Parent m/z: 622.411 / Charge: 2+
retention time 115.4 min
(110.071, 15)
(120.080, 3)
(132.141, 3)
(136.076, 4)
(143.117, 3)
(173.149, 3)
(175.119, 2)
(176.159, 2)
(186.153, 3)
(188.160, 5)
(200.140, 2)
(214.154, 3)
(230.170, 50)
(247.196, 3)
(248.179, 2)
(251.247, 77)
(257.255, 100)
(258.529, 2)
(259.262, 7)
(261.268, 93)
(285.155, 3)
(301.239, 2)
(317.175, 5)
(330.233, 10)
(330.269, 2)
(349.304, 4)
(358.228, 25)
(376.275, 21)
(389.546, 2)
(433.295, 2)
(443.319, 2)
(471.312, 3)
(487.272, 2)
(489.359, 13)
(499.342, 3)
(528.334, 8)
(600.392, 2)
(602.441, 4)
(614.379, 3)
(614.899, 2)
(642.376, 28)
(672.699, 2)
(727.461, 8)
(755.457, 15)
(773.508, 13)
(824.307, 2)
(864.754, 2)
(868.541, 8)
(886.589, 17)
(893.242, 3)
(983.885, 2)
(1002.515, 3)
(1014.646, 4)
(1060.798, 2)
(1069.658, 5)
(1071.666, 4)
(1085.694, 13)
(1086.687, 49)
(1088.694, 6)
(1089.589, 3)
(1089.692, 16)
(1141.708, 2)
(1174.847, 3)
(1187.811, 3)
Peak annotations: intact tag at 230.170 | internal-LGN at 285.155 | a1 at 330.233 | b1 at 358.228 | y1 at 376.275 | a2 at 443.319 | b2 at 471.312 | y2 at 489.359 | b3 at 528.334 | y3 at 602.441 | a4 at 614.379 | b4 at 642.376 | a5 at 727.461 | b5 at 755.457 | y5 at 773.508 | b6 at 868.541 | y6 at 886.589
Likeliest peptide: (+229.16)-QLGNILK(+229.16) 99%
PTMs: a TMT 6/10/11-plex tag on the N-terminus and a TMT 6/10/11-plex tag on K7; Calculated mass: 1242.8066 Da; Share of listed intensity explained: 32%; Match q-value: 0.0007; Residues whose order the peaks leave open: none

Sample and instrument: The origin of the sample is Mytilus galloprovincialis. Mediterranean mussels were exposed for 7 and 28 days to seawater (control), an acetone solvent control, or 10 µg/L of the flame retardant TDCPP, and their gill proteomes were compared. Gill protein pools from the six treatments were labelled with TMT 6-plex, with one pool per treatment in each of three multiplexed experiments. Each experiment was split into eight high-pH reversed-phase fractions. Conditions of this sample: run type: fraction series; material: gills; mixed conditions: control, solvent control (acetone) and TDCPP 10 µg/L at 7 and 28 days; extract: high pH reversed-phase peptide fraction; fraction: fraction 7. Digestion of the proteins employed trypsin. Data acquired on LTQ Orbitrap Elite.